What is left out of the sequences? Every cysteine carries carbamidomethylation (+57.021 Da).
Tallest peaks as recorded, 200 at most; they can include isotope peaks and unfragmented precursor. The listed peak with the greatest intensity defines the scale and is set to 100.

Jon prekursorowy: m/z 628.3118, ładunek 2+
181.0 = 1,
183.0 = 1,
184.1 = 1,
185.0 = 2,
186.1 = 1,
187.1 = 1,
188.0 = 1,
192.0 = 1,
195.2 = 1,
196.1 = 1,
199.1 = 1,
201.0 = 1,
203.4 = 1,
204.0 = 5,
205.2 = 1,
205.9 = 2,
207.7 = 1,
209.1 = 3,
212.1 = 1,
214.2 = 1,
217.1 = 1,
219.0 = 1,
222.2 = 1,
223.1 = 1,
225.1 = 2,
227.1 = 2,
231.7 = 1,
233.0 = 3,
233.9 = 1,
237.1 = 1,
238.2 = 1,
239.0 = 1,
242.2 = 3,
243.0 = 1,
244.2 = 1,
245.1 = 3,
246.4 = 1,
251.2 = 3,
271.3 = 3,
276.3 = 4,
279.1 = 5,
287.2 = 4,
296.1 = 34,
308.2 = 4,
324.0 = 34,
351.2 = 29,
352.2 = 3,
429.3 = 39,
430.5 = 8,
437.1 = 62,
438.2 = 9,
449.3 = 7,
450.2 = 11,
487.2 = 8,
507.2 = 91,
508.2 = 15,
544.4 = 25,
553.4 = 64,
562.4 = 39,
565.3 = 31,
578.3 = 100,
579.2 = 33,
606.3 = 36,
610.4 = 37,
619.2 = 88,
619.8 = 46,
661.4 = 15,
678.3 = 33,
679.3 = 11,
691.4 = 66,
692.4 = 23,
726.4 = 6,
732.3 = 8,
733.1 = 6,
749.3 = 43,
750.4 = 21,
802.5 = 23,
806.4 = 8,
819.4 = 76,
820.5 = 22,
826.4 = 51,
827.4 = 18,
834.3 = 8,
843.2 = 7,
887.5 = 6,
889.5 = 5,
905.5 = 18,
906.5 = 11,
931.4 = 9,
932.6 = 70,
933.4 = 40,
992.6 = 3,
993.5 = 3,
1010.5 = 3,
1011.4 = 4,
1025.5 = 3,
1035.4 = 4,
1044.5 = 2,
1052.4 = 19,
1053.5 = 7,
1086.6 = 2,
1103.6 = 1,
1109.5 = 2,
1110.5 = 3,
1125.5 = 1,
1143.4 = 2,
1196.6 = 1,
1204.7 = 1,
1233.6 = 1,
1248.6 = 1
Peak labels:
- 204.0: y2
- 351.2: y3
- 450.2: y4
- 507.2: y5
- 578.3: y6
- 691.4: y7
- 819.4: y8
- 932.6: y9
- 324.0: b2
- 437.1: b3
- 565.3: b4
- 678.3: b5
- 749.3: b6
- 806.4: b7
- 905.5: b8
- 1052.4: b9
- 1109.5: b10
- 802.5: y8-NH3
- 661.4: b5-NH3
- 732.3: b6-NH3
- 887.5: b8-H2O
- 1035.4: b9-NH3
- 296.1: a2
- 619.2: prec-H2O^2
- 352.2: y3 13C
- 438.2: b3 13C
- 508.2: y5 13C
- 579.2: y6 13C
- 679.3: b5 13C
- 692.4: y7 13C
- 750.4: b6 13C
- 820.5: y8 13C
- 906.5: b8 13C
- 933.4: y9 13C
- 1053.5: b9 13C
Proposed sequence: CYLQLAGVM[+15.9949]GK
Confidence: confident, 99%
Other contenders: none close
PTMs: oxidation on M9
Formula: C54H90N14O16S2
Calculated monoisotopic mass: 1254.6101 Da
Error: -0.8 ppm
Bonds covered: 9 of 10
Taxon: Homo sapiens
Measured neutral mass: 1254.609 Da
Order not fixed by the main ion series: C1-Y2

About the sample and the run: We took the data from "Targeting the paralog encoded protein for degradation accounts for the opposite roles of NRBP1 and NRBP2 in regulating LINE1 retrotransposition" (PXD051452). Organism: Homo sapiens. Recorded for this sample: strain: MCF-7; material: cells; extract: immunoprecipitate, in-gel trypsin digest. Digest: trypsin. The fragment scans are low resolution (about ±0.5 m/z).